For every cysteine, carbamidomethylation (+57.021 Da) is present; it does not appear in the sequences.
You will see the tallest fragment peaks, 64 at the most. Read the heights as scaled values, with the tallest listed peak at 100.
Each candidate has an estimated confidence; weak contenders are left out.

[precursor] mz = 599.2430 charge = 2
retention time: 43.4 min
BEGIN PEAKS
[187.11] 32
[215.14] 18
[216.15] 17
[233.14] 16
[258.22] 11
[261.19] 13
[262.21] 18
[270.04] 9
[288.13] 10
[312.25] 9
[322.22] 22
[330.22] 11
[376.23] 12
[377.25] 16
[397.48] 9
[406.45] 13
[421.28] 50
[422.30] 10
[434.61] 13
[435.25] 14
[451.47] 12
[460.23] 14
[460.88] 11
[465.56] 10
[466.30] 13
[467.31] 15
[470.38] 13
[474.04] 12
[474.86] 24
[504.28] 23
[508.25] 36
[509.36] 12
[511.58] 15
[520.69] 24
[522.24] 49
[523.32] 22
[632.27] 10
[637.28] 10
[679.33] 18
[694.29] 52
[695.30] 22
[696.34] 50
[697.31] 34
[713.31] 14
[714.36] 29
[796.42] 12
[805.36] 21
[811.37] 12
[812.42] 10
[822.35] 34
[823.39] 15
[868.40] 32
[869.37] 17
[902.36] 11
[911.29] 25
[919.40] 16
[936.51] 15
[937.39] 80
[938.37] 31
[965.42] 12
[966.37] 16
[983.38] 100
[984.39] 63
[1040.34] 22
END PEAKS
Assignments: 262.21 = y(2) | 377.25 = y(3) | 508.25 = y(4) | 637.28 = y(5) | 694.29 = y(6) | 822.35 = y(7) | 937.39 = y(8) | 261.19 = b(2) | 376.23 = b(3) | 504.28 = b(4) | 936.51 = b(8) | 805.36 = y(7)-NH3 | 233.14 = a(2) | 919.40 = y(8)-H2O or b(8)-NH3 | 509.36 = y(4) M+1 | 695.30 = y(6) M+1 | 823.39 = y(7) M+1 | 938.37 = y(8) M+1
Peptide: M[+15.9949]LDQGEMDDK
Conf.: confident, 99%
Calculated monoisotopic mass: 1196.4689 Da | Mass error: +2.1 ppm | Intensity explained: 31% | Backbone bonds with an ion: 7 of 9 | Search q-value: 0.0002 | Source protein: Inorganic pyrophosphatase (ppa, A0A1Z3NBQ6) | Species: Bdellovibrio bacteriovorus | Residues the ladder does not order: M1-L2, D9-K10

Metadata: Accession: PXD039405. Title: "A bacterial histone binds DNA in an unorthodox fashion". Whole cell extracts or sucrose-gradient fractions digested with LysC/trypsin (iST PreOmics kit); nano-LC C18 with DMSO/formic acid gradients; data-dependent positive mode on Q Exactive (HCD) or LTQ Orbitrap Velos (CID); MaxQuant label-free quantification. Experimental condition: organism: Bdellovibrio bacteriovorus; material: cells; extract: sucrose gradient top fraction (soluble cytosolic proteins); method: LTQ Orbitrap Velos, CID, 120 min stepped gradient. Digestion enzyme: trypsin. Precursors were fragmented using CID. Fragments were measured at unit resolution, so match them within 0.5 m/z.